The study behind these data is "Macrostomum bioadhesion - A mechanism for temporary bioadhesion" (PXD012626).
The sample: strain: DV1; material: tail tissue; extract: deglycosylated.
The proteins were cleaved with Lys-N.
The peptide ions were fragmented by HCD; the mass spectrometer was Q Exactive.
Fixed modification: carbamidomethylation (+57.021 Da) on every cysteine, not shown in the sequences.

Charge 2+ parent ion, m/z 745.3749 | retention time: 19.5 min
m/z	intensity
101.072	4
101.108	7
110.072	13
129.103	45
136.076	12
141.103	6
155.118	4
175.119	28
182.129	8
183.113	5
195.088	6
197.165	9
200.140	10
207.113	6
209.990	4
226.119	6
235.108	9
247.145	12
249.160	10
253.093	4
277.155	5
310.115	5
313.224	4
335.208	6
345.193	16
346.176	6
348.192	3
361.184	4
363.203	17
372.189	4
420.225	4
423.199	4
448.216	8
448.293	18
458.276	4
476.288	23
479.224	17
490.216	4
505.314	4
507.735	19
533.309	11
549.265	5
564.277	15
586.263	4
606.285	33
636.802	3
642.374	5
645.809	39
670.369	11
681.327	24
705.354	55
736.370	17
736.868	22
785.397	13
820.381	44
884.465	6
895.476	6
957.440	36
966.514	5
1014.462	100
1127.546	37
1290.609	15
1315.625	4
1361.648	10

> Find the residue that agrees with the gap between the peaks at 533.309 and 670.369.
The observed gap, 137.060, agrees with the residue mass of histidine (H), 137.059.

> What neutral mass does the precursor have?
Neutral mass = 2 × (m/z − 1.00728) = 1488.735 Da.

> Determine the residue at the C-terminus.
That is arginine (R).

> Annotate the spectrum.
y1 175.119 | y3 361.184 | y4 448.216 | y5 549.265 | y6 606.285 | y7 705.354 | y8 820.381 | y9 957.440 | y9^2 479.224 | y10 1014.462 | y10^2 507.735 | y11 1127.546 | y11^2 564.277 | y12 1290.609 | y12^2 645.809 | y13 1361.648 | y13^2 681.327 | b2 200.140 | b3 363.203 | b4 476.288 | b5 533.309 | b6 670.369 | b7 785.397 | b8 884.465 | b13 1315.625 | y12-H2O^2 636.802 | b2-H2O 182.129 | b2-NH3 183.113 | b3-H2O 345.193 | b3-NH3 346.176 | b4-H2O 458.276 | a1 101.108 | a3 335.208 | a4 448.293 | a5 505.314 | a6 642.374 | parent-H2O^2 736.370 | parent-NH3^2 736.868 | int GH 195.088 | int AY-CO 207.113 | int AY 235.108 | int YL-CO 249.160 | int HD 253.093 | int YL 277.155 | int GHD 310.115 | int AYL 348.192 | int LGHD 423.199 | immonium H 110.072 | immonium Y 136.076

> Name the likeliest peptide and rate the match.
1) KAYLGHDVGTSGER: confident, 99%

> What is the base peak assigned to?
m/z 1014.462 = y10; the last 10 residues (GHDVGTSGER), charge 1+.